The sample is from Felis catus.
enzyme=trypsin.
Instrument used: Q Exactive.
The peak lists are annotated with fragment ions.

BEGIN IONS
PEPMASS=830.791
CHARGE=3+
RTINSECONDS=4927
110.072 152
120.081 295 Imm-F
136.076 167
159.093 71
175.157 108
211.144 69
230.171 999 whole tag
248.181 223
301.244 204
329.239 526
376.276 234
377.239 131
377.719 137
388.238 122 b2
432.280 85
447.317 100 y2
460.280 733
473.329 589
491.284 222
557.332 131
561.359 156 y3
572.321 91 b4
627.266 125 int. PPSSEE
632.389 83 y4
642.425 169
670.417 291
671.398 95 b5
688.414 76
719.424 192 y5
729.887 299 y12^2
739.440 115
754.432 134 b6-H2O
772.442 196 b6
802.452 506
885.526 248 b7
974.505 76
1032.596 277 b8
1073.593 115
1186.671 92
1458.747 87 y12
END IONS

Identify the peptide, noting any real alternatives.
1) [+229.1629]-SAPSVTLFPPSSEELSANK[+229.1629]A | 99%

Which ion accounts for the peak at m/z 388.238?
Peak at m/z 388.238, assigned b2: the first 2 residues (SA), charge 1+.

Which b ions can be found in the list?
b2, b4, b5, b6, b7 and b8.

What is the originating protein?
Ig lambda variable (A0A291NHC3), residues 140 to 159 (not unique: other genes encoding it, 30).